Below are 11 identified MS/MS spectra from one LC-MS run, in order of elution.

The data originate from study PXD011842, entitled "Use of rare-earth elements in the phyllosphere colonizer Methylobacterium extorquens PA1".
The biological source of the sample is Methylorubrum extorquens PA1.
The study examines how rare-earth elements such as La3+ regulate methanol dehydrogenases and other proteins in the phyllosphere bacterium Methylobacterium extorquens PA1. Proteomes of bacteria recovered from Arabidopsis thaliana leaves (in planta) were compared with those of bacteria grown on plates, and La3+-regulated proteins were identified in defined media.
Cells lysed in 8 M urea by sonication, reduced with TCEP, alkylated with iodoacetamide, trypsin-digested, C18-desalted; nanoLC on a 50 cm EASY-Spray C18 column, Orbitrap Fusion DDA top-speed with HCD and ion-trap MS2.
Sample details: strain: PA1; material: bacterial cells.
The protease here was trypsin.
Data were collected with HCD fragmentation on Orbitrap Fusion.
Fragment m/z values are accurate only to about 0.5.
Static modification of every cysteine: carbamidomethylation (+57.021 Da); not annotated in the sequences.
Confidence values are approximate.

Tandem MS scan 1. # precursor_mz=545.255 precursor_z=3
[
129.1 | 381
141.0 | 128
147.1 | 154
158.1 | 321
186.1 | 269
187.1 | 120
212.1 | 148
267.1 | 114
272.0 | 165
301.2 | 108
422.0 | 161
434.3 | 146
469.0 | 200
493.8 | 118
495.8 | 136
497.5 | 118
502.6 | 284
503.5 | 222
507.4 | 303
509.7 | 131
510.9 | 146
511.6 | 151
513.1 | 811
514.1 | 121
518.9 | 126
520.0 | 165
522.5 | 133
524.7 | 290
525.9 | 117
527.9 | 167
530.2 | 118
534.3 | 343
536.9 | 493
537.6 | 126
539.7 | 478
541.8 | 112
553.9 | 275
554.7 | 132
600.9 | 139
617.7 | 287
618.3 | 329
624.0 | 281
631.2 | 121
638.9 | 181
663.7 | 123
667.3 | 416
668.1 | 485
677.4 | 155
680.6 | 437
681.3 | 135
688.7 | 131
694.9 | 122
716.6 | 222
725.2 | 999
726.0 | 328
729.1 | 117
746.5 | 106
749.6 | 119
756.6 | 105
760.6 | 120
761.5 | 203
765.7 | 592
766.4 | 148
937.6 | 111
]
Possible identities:
* NADVQTYHRDGAMR (0.99)
Fragment matches:
725.2	y12^2
667.3	y11^2
534.3	b9-H2O^2
158.1	a2
507.4	y13^3
617.7	y10^2
553.9	y9^2
186.1	b2
422.0	y7^2
434.3	y4
600.9	b10^2
760.6	y13^2
301.2	b3

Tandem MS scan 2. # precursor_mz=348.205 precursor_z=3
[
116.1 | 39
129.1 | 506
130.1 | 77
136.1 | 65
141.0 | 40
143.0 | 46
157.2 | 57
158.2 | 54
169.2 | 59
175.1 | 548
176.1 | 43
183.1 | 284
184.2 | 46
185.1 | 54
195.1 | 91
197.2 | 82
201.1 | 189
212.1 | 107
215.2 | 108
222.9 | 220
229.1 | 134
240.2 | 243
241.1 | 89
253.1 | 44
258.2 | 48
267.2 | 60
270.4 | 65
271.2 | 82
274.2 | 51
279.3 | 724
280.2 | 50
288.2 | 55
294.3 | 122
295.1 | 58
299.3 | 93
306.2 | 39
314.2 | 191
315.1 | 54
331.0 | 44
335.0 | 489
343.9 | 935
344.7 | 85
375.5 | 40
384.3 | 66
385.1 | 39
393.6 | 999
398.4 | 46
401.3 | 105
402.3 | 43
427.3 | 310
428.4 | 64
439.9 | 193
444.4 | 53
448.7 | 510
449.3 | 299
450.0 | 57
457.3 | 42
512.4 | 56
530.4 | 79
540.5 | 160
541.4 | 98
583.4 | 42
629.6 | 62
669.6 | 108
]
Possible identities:
* EQVELLRR (0.99)
Fragment matches:
393.6	y6^2
343.9	y5^2
279.3	y4^2
175.1	y1
240.2	b2-H2O
222.9	y3^2
314.2	y2-NH3
444.4	y3
258.2	b2
457.3	y7^2

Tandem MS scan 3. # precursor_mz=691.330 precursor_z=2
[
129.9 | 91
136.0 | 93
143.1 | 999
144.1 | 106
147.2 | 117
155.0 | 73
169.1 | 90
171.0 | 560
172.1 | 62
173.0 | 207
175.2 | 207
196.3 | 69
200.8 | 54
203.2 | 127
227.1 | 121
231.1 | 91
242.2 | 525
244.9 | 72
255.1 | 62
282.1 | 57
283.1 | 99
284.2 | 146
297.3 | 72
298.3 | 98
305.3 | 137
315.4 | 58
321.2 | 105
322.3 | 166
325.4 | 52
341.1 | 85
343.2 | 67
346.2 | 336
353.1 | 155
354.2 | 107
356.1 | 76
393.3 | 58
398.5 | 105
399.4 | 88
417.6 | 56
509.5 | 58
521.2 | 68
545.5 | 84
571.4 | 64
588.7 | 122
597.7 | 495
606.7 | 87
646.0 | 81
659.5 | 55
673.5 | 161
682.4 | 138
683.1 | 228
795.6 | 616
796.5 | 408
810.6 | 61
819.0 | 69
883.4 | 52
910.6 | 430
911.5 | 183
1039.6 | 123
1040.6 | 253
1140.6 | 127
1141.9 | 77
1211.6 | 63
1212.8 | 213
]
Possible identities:
* GIATEDPTYESAK (0.99)
Fragment matches:
143.1	a2
795.6	y7
171.0	b2
242.2	b3
597.7	y5 or y11-H2O^2
910.6	y8
796.5	y7 isotope
911.5	y8 isotope
682.4	prec-H2O^2
305.3	y3
1140.6	y10
1039.6	y9
147.2	y1
398.5	y7^2
136.0	imm(Y)
606.7	y11^2
343.2	b4
1211.6	y11
315.4	a4
325.4	b4-H2O

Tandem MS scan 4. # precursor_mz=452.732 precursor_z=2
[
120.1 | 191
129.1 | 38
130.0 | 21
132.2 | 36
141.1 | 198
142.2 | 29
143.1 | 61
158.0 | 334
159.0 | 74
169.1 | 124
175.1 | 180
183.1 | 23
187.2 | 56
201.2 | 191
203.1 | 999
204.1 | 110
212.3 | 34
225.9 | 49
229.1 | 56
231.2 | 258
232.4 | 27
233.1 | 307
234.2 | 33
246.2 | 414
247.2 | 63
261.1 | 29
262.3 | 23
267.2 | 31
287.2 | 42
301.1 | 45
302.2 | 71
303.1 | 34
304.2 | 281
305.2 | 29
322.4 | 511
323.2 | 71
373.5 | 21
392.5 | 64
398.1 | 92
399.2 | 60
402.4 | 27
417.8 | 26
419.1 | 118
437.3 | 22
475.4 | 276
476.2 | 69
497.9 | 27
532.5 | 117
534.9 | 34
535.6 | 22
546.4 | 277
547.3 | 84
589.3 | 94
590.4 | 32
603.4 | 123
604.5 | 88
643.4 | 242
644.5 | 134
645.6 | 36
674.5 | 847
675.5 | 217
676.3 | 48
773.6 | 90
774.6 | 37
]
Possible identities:
* MVAALDER (0.99)
Fragment matches:
203.1	a2
674.5	y6
304.2	y2
231.2	b2
675.5	y6 isotope
175.1	y1
603.4	y5
419.1	y3
532.5	y4
773.6	y7
287.2	y2-NH3
774.6	y7 isotope

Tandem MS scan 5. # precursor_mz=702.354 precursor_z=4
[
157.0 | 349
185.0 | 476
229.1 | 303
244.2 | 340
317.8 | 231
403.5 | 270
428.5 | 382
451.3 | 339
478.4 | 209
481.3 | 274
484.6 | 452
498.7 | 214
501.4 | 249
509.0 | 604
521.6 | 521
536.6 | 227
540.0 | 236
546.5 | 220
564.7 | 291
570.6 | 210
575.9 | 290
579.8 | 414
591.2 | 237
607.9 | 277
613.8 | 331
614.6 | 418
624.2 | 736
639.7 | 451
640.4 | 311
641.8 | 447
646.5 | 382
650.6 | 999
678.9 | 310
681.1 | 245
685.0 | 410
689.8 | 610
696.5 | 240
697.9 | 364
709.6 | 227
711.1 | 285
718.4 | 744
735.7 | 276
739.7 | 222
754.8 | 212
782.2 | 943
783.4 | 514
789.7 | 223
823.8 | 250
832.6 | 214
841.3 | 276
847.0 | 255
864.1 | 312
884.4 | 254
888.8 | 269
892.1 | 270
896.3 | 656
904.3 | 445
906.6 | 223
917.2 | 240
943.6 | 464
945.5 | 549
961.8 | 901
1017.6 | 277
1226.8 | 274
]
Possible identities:
* KAM[Oxidation]YAAHPHLAAVGQVEPSDAAATLDR (0.90)
Fragment matches:
782.2	b15^2
718.4	b14^2
896.3	b17^2
689.8	b13^2
509.0	y10^2
646.5	y6
697.9	prec-H2O^4
157.0	y1-H2O
1226.8	y12-H2O
832.6	y8

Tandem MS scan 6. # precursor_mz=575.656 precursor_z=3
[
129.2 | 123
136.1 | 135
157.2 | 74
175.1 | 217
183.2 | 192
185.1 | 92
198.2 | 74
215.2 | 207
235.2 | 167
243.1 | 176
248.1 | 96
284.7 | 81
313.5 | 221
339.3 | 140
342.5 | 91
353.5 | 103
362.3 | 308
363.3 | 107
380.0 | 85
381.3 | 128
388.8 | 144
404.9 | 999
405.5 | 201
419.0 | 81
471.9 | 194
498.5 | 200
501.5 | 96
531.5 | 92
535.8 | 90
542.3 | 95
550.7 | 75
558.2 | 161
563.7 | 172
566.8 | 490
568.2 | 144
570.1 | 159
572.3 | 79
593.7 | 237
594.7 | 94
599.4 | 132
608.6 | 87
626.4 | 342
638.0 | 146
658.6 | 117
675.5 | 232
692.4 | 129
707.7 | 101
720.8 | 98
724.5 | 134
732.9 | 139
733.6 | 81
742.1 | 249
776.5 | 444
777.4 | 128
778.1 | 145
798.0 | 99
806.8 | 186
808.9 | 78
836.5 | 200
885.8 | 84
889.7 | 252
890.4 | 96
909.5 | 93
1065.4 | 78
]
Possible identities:
* LEVRQPILTNGDLEK (0.99)
Fragment matches:
776.5	y7
626.4	b5
362.3	b6^2
889.7	y8
742.1	y13^2
675.5	y6
215.2	a2
498.5	b4
836.5	b7
806.8	y14^2
570.1	prec-H2O^3
388.8	y7^2
777.4	y7 isotope
129.2	y1-H2O
419.0	b7^2
550.7	y10^2

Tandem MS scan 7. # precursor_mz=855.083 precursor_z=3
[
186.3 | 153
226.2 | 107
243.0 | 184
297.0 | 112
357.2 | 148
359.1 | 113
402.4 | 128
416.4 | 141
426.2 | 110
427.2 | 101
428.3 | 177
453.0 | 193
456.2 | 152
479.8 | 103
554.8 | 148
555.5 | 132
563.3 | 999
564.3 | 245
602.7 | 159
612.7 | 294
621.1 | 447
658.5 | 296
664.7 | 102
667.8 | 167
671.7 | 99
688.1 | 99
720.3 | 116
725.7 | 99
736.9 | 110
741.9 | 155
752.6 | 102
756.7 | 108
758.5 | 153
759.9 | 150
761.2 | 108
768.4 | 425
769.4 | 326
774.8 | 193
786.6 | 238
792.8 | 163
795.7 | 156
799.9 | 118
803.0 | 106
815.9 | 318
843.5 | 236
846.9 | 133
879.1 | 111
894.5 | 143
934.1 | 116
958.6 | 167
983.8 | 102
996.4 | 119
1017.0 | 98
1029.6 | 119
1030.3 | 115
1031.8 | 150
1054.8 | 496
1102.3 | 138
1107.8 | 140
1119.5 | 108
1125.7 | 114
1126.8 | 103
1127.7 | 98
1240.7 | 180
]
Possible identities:
* LENVPKDANDQVDPANPWTHFR (0.90)
Fragment matches:
563.3	y9^2
1054.8	y18^2
621.1	y10^2
768.4	b14^2
612.7	b11^2
843.5	y6
243.0	b2
1240.7	y10
456.2	b4
357.2	b3
720.3	b13^2
1125.7	y9
1126.8	y9 isotope

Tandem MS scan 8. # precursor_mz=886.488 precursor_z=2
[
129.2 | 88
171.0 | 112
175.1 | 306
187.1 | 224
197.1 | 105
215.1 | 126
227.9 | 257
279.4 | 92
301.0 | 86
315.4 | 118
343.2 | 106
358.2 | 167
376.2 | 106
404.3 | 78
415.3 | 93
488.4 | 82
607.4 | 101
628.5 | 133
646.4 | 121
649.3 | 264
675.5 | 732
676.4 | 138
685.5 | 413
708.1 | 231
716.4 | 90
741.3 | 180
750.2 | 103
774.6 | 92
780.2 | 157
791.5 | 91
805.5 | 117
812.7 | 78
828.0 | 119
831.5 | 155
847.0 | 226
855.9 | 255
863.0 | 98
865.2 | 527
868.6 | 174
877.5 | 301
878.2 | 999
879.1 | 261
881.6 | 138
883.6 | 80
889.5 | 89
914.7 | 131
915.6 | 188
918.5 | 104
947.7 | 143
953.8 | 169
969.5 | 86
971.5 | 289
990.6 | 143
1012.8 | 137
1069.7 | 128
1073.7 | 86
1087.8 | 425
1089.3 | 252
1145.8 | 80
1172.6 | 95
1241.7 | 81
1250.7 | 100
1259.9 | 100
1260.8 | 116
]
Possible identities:
* LNREGDAAVALSTLSVR (0.90)
Fragment matches:
1087.8	y11
685.5	b6
175.1	y1
877.5	prec-H2O^2
750.2	b15^2
1259.9	y13

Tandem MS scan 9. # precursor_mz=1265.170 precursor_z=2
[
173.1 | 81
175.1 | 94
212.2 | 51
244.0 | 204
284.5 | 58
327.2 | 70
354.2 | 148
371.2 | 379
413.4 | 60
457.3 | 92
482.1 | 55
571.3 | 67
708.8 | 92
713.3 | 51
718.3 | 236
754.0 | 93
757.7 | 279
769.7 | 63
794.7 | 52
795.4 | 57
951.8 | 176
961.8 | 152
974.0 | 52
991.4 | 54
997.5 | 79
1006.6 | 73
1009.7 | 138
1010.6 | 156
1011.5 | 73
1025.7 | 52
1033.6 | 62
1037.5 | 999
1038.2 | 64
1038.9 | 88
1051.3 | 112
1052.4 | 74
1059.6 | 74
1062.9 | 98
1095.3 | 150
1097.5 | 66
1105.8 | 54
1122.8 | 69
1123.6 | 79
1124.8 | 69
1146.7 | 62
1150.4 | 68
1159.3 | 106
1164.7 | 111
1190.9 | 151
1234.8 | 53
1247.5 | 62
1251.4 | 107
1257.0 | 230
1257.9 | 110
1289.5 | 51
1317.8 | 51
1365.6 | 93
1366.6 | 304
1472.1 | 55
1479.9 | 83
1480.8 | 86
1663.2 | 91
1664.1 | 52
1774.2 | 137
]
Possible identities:
* NVQDPLAEAILSGVIHDGETVPVR (0.90)
Fragment matches:
1037.5	y20^2
371.2	y3
1257.0	prec-NH3^2
354.2	y3-NH3
1009.7	y9
1051.3	b10
1164.7	b11
1251.4	b12
175.1	y1
1365.6	y13
457.3	b4
1052.4	b10 isotope
1122.8	y10
571.3	y5
1033.6	b10-H2O
1146.7	b11-H2O
991.4	y9-H2O

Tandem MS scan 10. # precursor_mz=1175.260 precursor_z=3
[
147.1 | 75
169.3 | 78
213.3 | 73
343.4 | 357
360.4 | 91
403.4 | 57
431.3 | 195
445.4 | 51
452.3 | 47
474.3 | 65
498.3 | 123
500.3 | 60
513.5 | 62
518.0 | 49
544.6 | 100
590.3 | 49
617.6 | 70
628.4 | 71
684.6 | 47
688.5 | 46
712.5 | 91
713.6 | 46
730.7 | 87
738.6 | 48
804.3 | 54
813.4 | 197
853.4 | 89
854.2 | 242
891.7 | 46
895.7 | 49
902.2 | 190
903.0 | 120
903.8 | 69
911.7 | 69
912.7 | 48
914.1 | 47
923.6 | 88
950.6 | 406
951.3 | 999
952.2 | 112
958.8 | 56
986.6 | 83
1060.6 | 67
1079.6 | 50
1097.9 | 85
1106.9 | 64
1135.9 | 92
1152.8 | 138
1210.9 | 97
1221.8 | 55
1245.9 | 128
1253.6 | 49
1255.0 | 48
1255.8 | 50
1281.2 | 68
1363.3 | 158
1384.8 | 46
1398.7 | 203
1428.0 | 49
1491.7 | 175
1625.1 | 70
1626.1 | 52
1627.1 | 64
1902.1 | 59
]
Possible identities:
* IPDFASVAYAADGFKAPPPPAGEPWMTPEGIPVK (0.90)
Fragment matches:
950.6	y18^2
343.4	y3
902.2	y17^2
544.6	b5
1135.9	b23^2
712.5	b7-H2O
730.7	b7
1625.1	b16
1106.9	b11
513.5	y5
958.8	b19^2
1221.8	b12
1626.1	b16 isotope
445.4	a4
1255.0	y11
713.6	b7-H2O isotope

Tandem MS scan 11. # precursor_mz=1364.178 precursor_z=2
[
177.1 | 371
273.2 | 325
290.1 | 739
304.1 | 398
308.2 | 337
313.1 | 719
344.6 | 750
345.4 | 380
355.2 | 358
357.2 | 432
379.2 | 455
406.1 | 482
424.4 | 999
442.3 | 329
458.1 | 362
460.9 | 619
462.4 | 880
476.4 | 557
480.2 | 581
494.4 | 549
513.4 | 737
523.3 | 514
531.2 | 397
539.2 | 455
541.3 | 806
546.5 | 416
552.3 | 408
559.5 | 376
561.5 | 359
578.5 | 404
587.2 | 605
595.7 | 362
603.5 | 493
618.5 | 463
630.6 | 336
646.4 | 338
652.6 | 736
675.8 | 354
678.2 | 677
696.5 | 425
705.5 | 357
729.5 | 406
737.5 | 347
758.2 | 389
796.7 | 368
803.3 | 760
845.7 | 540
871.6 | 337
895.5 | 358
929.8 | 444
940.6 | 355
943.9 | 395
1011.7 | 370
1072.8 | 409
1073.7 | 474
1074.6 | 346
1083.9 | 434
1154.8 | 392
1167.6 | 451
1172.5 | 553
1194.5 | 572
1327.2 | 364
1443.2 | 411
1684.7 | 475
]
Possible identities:
* VSATTVAQSLDVAQALTQAGYTATAMTG (0.90)
Fragment matches:
541.3	b6-H2O
480.2	y5
1172.5	y12
1073.7	b11
379.2	y4
559.5	b6
177.1	y2
940.6	b10-H2O
1074.6	b11 isotope
308.2	y3
442.3	b5-H2O